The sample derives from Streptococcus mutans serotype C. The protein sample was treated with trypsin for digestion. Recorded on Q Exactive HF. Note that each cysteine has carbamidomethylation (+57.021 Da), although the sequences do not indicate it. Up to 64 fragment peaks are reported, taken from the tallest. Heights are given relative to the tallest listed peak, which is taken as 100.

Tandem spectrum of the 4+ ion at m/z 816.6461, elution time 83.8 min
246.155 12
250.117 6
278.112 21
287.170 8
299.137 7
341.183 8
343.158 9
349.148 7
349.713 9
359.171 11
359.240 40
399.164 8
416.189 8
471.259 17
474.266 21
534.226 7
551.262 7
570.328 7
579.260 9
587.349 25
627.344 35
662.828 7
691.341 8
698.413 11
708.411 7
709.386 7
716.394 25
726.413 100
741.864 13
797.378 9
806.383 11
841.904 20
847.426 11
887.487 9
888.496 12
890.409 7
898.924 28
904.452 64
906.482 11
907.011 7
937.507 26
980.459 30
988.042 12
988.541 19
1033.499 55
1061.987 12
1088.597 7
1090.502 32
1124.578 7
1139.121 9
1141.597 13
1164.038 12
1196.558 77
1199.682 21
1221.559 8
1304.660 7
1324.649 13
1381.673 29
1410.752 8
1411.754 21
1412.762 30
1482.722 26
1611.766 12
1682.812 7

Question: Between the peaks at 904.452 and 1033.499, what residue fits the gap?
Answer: The gap equals 129.047 and corresponds to glutamate (E), which has a residue mass of 129.043.

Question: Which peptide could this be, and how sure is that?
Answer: VGVKQDVPNFGYYNAETGKYEGMEIDIAR
Assignment confidence: very high

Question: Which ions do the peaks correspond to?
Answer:
m/z 246.155: y2
m/z 250.117: int. YN-28
m/z 278.112: int. YN
m/z 287.170: int. TGK
m/z 343.158: int. QDV
m/z 349.148: int. YNA
m/z 359.171: int. PNF
m/z 359.240: y3
m/z 416.189: int. PNFG
m/z 471.259: int. VKQD
m/z 474.266: y4
m/z 570.328: y5-17
m/z 587.349: y5
m/z 627.344: b6
m/z 662.828: y11^2
m/z 691.341: y12^2
m/z 698.413: a7
m/z 709.386: b7-17
m/z 716.394: y6
m/z 726.413: b7
m/z 741.864: y13^2
m/z 797.378: y14-18^2
m/z 806.383: y14^2
m/z 841.904: y15^2
m/z 847.426: y7
m/z 890.409: y16-17^2
m/z 898.924: y16^2
m/z 904.452: y8
m/z 937.507: b9
m/z 980.459: y17^2
m/z 1033.499: y9
m/z 1061.987: y18^2
m/z 1090.502: y19^2
m/z 1124.578: b11-17
m/z 1141.597: b11
m/z 1164.038: y20^2
m/z 1196.558: y10
m/z 1304.660: b12
m/z 1324.649: y11
m/z 1381.673: y12
m/z 1482.722: y13
m/z 1611.766: y14
m/z 1682.812: y15

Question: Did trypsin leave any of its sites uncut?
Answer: 2: after K4 and K19.

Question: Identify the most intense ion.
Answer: m/z: 726.413 | Ion: b7 | Description: the first 7 residues (VGVKQDV), charge 1+

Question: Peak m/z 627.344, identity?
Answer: The peak at m/z 627.344 comes from b6, that is, the first 6 residues (VGVKQD), charge 1+.